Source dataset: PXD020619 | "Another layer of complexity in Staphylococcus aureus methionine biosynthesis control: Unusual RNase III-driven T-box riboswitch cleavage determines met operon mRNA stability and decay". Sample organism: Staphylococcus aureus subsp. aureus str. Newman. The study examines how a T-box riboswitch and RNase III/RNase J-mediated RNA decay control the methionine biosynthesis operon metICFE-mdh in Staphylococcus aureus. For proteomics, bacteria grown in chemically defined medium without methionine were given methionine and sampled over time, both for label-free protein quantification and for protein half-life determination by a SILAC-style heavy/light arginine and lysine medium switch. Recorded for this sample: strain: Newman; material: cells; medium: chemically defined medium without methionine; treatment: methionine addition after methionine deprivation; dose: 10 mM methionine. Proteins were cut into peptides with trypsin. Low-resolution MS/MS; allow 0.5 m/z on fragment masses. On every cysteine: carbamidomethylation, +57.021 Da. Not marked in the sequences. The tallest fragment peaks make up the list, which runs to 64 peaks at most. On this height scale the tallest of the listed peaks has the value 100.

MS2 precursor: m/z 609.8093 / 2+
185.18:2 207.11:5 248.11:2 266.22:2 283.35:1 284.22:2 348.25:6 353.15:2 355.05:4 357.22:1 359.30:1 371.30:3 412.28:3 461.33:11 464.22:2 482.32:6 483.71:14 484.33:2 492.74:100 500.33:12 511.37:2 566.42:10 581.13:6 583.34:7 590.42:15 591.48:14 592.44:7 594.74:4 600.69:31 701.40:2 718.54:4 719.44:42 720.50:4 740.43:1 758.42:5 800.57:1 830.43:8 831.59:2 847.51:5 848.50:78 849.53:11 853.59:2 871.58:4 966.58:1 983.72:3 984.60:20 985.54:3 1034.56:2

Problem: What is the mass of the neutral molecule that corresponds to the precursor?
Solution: Computed: 1217.604 Da. Method: (m/z − 1.00728) × 2.

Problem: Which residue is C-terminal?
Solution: Arginine [R].

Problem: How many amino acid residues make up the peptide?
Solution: Residues: 9.

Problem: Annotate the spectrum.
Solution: 185.18 (y_1); 348.25 (y_2); 461.33 (y_3); 590.42 (y_4); 719.44 (y_5); 848.50 (y_6); 984.60 (y_7); 492.74 (y_7^2); 566.42 (y_8^2); 371.30 (b_3); 500.33 (b_4); 758.42 (b_6); 871.58 (b_7); 1034.56 (b_8); 701.40 (y_5-18); 830.43 (y_6-18); 966.58 (y_7-18); 482.32 (b_4-18); 740.43 (b_6-18); 207.11 (a_2); 600.69 (precursor-18^2); 720.50 (y_5 iso1); 831.59 (y_6-18 iso1); 849.53 (y_6 iso1); 985.54 (y_7 iso1)

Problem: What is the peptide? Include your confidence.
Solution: SFK(+8)EEEIYR(+10)
Posterior probability: 0.99

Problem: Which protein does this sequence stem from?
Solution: Glucose-6-phosphate 1-dehydrogenase (zwf, A0A0H3KGM7), residues 171 to 179.